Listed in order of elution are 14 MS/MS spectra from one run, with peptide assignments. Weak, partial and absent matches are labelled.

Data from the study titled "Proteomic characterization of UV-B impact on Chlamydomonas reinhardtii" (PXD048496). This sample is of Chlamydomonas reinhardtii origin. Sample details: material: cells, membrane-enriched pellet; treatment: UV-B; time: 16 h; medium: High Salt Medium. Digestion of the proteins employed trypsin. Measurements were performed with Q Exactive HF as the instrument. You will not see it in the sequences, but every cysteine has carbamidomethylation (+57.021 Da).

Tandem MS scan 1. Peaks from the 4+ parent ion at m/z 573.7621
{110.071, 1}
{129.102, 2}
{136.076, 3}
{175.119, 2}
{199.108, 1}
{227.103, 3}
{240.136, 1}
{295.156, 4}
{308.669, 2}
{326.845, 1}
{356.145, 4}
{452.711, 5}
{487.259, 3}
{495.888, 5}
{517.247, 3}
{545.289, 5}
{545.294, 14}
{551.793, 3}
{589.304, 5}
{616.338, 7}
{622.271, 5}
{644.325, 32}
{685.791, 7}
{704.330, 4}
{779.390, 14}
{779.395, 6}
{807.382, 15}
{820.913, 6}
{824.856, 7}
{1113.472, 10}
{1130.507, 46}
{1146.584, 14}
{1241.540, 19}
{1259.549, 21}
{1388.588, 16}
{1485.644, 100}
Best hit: (-17.03)-QRPAHAYPEEPEAEDERER
Match confidence: high
Next best: n/a
Protein match: Hflx-type G domain-containing protein (CHLRE_16g665650v5, A0A2K3CTV7); Protein's organism: Chlamydomonas reinhardtii
Matched peaks: {"1485.644": "y12+", "1130.507": "y9+", "644.325": "b6+", "1259.549": "y10+", "1241.540": "y10-H2O+", "1388.588": "y11+", "807.382": "b7+", "1113.472": "y9-NH3+", "824.856": "y13++", "685.791": "y11-H2O++", "779.395": "a7+", "589.304": "y4+", "495.888": "y12+++", "452.711": "y7++", "704.330": "y5+", "295.156": "y4++", "356.145": "int PEE", "227.103": "int PE", "136.076": "Y immonium", "517.247": "b9++", "175.119": "y1+", "110.071": "H immonium", "199.108": "int PE-CO"}

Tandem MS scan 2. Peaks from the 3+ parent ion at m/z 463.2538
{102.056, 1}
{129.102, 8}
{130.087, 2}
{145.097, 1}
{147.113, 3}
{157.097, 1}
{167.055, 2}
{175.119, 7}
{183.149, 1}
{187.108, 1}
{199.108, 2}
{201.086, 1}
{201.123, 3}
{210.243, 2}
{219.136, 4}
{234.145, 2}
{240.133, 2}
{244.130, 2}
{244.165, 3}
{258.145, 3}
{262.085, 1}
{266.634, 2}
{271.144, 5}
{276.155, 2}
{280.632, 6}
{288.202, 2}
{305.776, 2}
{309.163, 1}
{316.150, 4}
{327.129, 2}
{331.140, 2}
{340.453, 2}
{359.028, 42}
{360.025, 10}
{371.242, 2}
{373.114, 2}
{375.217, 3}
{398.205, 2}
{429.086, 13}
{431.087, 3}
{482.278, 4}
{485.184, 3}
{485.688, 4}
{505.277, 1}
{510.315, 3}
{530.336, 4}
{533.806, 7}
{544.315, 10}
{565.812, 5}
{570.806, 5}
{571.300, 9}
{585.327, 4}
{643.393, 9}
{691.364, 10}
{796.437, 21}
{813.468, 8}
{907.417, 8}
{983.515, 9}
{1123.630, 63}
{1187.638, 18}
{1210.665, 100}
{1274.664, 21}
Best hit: LSGGM(+15.99)LGGATRPVR
Match confidence: fairly high
Next best: n/a
Protein match: Uncharacterized protein (CHLRE_16g685400v5, A8ISA5); Protein's organism: Chlamydomonas reinhardtii
Matched peaks: {"1210.665": "y13-CH4SO+", "1123.630": "y12-CH4SO+", "1274.664": "y13+", "796.437": "y8-NH3+", "1187.638": "y12+", "813.468": "y8+", "175.119": "y1+", "565.812": "y11++", "510.315": "y4-NH3+", "201.123": "b2+", "258.145": "b3+", "240.133": "b3-H2O+", "398.205": "b5-CH4SO+", "371.242": "y3+"}

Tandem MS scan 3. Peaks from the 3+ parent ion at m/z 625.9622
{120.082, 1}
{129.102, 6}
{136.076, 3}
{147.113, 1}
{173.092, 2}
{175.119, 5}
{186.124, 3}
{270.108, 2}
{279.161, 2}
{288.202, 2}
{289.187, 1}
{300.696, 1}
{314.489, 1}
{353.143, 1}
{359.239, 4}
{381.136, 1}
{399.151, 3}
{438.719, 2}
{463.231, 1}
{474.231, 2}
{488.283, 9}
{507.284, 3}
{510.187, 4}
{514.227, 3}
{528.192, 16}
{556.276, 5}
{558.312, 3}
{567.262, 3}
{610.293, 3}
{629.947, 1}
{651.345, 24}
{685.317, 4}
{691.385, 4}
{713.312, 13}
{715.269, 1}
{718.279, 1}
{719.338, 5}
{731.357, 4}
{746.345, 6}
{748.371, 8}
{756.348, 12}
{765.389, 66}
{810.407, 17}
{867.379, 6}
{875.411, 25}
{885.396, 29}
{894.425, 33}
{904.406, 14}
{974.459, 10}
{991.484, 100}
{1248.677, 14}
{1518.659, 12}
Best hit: ATGKPGDEEPENYEALR
Match confidence: high
Next best: n/a
Protein match: NAD(P)-binding domain-containing protein (CHLRE_13g578650v5, A0A2K3D072); Protein's organism: Chlamydomonas reinhardtii
Matched peaks: {"991.484": "y8+", "765.389": "y6+", "894.425": "y7+", "885.396": "b9+", "651.345": "y5+", "528.192": "int PGDEE", "756.348": "b8+", "1518.659": "y13+", "974.459": "y8-NH3+", "488.283": "y4+", "748.371": "y6-NH3+", "867.379": "b9-H2O+", "175.119": "y1+", "359.239": "y3+", "399.151": "int PGDE", "136.076": "Y immonium", "186.124": "int GK", "270.108": "int PGD", "438.719": "y7-H2O++", "173.092": "b2+", "288.202": "y2+"}

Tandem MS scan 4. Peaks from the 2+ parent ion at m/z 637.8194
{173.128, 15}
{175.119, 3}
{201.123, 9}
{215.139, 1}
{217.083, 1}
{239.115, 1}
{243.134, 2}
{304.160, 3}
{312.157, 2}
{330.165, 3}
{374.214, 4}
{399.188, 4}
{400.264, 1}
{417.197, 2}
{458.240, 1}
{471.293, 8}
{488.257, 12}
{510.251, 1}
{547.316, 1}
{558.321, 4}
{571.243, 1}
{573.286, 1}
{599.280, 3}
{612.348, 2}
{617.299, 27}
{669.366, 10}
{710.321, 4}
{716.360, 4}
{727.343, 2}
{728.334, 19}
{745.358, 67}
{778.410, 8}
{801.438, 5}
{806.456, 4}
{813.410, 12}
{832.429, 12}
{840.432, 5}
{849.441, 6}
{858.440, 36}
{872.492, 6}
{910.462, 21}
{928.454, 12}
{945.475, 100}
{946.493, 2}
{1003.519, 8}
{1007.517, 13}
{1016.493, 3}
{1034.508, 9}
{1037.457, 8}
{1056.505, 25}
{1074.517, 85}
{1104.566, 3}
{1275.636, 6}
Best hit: SLESLQENAQR
Match confidence: high
Next best: n/a
Protein match: 60S ribosomal protein L13 (CHLRE_14g630100v5, A8IUV7); Protein's organism: Chlamydomonas reinhardtii
Matched peaks: {"945.475": "y8+", "1074.517": "y9+", "745.358": "y6+", "858.440": "y7+", "617.299": "y5+", "1056.505": "y9-H2O+", "728.334": "y6-NH3+", "173.128": "a2+", "928.454": "y8-NH3+", "488.257": "y4+", "201.123": "b2+", "840.432": "y7-H2O+", "399.188": "b4-H2O+", "374.214": "y3+", "330.165": "b3+", "175.119": "y1+", "417.197": "b4+", "727.343": "y6-H2O+", "312.157": "b3-H2O+", "243.134": "int LE", "215.139": "int LE-CO", "217.083": "int ES"}
Further peaks fit a co-eluting peptide: NGTGPAGYSPGIGK, 2+, precursor 638.32. Ions: y5+ 471.293, y6+ 558.321, y8+ 778.410, y9+ 849.441, y10+ 946.493, y11+ 1003.519, y12+ 1104.566

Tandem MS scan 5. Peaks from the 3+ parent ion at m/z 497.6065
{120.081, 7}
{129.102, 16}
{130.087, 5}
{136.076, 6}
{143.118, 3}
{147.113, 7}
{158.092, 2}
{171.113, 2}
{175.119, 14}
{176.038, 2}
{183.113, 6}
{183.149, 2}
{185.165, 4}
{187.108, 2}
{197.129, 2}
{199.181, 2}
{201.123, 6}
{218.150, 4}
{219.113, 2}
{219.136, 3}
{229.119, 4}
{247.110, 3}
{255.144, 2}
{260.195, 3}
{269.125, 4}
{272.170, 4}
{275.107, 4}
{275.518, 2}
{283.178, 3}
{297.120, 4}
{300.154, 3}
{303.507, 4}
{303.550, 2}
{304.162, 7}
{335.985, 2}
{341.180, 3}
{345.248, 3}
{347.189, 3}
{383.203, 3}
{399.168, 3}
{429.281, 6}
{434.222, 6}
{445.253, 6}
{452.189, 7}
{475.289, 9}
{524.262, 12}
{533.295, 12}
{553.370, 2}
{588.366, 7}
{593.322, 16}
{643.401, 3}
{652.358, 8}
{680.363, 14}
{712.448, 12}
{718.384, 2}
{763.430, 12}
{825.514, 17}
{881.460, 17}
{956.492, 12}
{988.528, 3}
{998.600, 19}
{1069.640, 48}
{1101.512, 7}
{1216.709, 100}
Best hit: DLDFLDRIWGLK
Match confidence: very low
Next best: (-17.03)-QYFALLDQLAGLR [very low]
Another sequence also explains some of the peaks.
Matched peaks (best match): {"129.102": "y1-H2O+", "120.081": "F immonium", "147.113": "y1+", "201.123": "a2+", "130.087": "y1-NH3+", "229.119": "b2+", "988.528": "b8+", "260.195": "y2+"}

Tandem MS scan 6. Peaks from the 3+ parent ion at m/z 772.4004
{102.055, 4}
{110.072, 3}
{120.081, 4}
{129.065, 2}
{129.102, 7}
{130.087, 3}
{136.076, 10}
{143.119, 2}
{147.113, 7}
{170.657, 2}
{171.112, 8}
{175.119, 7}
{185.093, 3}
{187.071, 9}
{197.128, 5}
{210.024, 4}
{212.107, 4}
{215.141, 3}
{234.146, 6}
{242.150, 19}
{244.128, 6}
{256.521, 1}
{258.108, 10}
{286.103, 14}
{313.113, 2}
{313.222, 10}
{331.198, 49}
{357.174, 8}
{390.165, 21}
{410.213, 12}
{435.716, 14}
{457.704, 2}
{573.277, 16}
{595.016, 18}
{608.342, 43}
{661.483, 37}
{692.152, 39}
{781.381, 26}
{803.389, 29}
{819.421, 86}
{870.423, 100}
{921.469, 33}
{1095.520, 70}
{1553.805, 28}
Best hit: VAAVGGGTGEALQAGGVTPEYVPSK
Match confidence: fairly high
Next best: n/a
Protein match: Uroporphyrinogen-III synthase (CHLRE_09g409100v5, A0A2K3DFI1); Protein's organism: Chlamydomonas reinhardtii
Matched peaks: {"870.423": "b11+", "819.421": "y7+", "331.198": "y3+", "781.381": "b10-H2O+", "390.165": "int PEY", "242.150": "b3+", "410.213": "y7++", "258.108": "int GEA", "136.076": "Y immonium", "187.071": "int GE", "171.112": "b2+", "147.113": "y1+", "129.102": "y1-H2O+", "234.146": "y2+", "197.128": "int VP", "102.055": "E immonium", "130.087": "y1-NH3+", "185.093": "int PS", "143.119": "a2+", "129.065": "int AG"}

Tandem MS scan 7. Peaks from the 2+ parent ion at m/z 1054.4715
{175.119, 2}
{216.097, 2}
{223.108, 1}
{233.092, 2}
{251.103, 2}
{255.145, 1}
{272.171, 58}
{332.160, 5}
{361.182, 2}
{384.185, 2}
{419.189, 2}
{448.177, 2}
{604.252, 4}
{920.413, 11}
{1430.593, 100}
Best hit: YSVSQIGTAETGFYCGDPR
Match confidence: fairly high
Next best: n/a
Matched peaks: {"1430.593": "y13+", "272.171": "y2+", "920.413": "y17-H2O++", "332.160": "b3-H2O+", "604.252": "y5+", "251.103": "b2+", "419.189": "b4-H2O+", "233.092": "b2-H2O+", "216.097": "int SQ", "175.119": "y1+", "255.145": "y2-NH3+", "223.108": "a2+"}

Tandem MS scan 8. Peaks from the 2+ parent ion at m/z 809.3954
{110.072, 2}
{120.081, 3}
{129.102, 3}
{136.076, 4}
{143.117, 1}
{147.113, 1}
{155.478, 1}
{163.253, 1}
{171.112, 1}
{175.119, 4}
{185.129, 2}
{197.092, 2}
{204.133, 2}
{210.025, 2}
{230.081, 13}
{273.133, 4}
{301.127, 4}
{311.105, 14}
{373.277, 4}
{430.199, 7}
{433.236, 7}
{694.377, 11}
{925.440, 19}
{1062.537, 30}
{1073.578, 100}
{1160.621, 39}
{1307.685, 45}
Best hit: YM(+15.99)FSPSTLELTQGK
Match confidence: fairly high
Next best: n/a
Protein match: Sulfocyanin-like C-terminal domain-containing protein (CHLRE_05g246900v5, A0A2K3DS74); Protein's organism: Chlamydomonas reinhardtii
Matched peaks: {"1073.578": "y10+", "1307.685": "y12+", "1160.621": "y11+", "311.105": "b2+", "433.236": "y4+", "136.076": "Y immonium", "129.102": "y1-H2O+", "120.081": "F immonium", "204.133": "y2+", "147.113": "y1+"}

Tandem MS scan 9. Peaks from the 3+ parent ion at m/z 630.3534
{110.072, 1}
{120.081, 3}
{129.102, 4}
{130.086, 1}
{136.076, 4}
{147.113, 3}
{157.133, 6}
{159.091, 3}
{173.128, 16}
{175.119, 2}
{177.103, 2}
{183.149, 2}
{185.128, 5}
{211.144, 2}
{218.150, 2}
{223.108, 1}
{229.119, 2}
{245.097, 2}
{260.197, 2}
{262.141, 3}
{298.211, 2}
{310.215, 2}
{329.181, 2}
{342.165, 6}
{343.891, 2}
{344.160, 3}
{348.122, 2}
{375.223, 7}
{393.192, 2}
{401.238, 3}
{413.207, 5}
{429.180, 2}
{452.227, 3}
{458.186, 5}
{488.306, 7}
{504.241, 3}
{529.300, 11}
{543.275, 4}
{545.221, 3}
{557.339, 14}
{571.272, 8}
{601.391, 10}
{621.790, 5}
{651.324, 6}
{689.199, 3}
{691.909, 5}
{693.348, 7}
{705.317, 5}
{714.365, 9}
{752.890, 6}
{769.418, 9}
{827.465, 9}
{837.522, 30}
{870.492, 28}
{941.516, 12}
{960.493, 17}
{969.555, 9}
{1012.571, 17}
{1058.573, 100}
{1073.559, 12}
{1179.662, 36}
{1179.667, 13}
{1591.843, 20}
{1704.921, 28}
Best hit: ALLAQATAHAAPIVDEVAK
Match confidence: fairly high
Next best: n/a
Protein match: Uncharacterized protein (CHLRE_12g537641v5, A0A2K3D5A5); Protein's organism: Chlamydomonas reinhardtii
Matched peaks: {"870.492": "y8+", "1704.921": "y17+", "1591.843": "y16+", "1012.571": "y10+", "941.516": "y9+", "157.133": "a2+", "185.128": "b2+", "129.102": "y1-H2O+", "543.275": "y5-H2O+", "147.113": "y1+", "218.150": "y2+", "310.215": "int PIV", "298.211": "b3+", "130.086": "y1-NH3+", "110.072": "H immonium"}

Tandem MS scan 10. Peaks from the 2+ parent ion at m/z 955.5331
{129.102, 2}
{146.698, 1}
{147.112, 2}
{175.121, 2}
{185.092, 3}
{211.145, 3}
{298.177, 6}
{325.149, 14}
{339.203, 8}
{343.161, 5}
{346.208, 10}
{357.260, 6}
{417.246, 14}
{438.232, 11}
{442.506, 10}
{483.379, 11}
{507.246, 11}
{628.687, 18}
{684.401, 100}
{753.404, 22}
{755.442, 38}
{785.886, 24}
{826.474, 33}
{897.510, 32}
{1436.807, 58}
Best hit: TTLSAPLSLEAAAPAVAAQK
Match confidence: fairly high
Next best: n/a
Protein match: Uncharacterized protein (CHLRE_16g696000v5, A0A2K3CS95); Protein's organism: Chlamydomonas reinhardtii
Matched peaks: {"684.401": "b7+", "1436.807": "y15+", "755.442": "y8+", "826.474": "y9+", "897.510": "y10+", "753.404": "b8-H2O+", "417.246": "y4+", "346.208": "y3+", "339.203": "int APAV", "298.177": "b3-H2O+", "343.161": "int EAAA", "185.092": "b2-H2O+", "211.145": "int PL", "147.112": "y1+", "129.102": "y1-H2O+"}

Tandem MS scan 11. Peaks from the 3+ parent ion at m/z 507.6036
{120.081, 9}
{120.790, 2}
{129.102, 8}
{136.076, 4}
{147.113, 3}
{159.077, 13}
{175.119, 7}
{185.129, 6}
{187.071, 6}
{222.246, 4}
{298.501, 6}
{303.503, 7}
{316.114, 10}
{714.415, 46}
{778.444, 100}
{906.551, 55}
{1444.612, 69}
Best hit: DAADELKFTELLR
Match confidence: fairly high
Next best: n/a
Protein match: Protein-serine/threonine kinase (CHLRE_05g241750v5, A8I520); Protein's organism: Chlamydomonas reinhardtii
Matched peaks: {"778.444": "y6+", "906.551": "y7+", "159.077": "a2+", "316.114": "int ADE", "120.081": "F immonium", "175.119": "y1+", "187.071": "b2+"}

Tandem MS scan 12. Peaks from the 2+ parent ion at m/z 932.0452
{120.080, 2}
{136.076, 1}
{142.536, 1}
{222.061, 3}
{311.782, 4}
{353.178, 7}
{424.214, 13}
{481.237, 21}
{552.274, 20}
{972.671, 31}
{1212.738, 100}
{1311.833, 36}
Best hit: (-17.03)-QAAVAGAVGVVAAGGITALRK
Match confidence: fairly high
Next best: n/a
Protein match: Mitochondrial inner membrane translocase (CHLRE_10g434250v5, A0A2K3DA29); Protein's organism: Chlamydomonas reinhardtii
Matched peaks: {"1212.738": "y13+", "1311.833": "y14+", "481.237": "b6+", "552.274": "b7+", "424.214": "b5+", "353.178": "b4+"}

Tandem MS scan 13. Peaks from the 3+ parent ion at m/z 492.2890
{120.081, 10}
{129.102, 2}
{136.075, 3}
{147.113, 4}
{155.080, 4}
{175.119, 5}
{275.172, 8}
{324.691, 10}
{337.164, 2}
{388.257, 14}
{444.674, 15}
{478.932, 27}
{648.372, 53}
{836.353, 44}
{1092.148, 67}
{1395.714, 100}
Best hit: VTILSEALPYLQK
Match confidence: fairly high
Next best: n/a
Protein match: acetylglutamate kinase (CHLRE_01g015000v5, A8HPI1); Protein's organism: Chlamydomonas reinhardtii
Matched peaks: {"648.372": "y5+", "388.257": "y3+", "324.691": "y5++", "275.172": "y2+", "147.113": "y1+", "136.075": "Y immonium", "129.102": "y1-H2O+"}

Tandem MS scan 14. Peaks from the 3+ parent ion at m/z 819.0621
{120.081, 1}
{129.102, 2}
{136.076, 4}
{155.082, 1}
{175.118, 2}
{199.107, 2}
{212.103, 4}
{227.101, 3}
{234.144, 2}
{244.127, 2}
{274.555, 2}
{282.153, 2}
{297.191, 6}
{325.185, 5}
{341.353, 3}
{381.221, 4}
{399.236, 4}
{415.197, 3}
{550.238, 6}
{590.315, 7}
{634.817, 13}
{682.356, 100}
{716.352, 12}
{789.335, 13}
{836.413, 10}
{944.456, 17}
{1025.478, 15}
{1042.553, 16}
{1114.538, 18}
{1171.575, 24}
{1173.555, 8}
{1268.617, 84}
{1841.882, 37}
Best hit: GNKVPNPEMGYPGGIFDPFGFSK
Match confidence: fairly high
Next best: n/a
Protein match: Chlorophyll a-b binding protein, chloroplastic (LhcI-3, Q75VY8); Protein's organism: Chlamydomonas reinhardtii
Matched peaks: {"682.356": "y6+", "1268.617": "y12+", "1171.575": "y11+", "1114.538": "y10+", "944.456": "y8+", "634.817": "y12++", "716.352": "y13++", "836.413": "b8+", "325.185": "int PGGI", "399.236": "b4+", "212.103": "int PN", "381.221": "y3+", "136.076": "Y immonium", "227.101": "int PE", "282.153": "b3-H2O+", "234.144": "y2+", "129.102": "y1-H2O+", "199.107": "int PE-CO", "120.081": "F immonium", "155.082": "int PG"}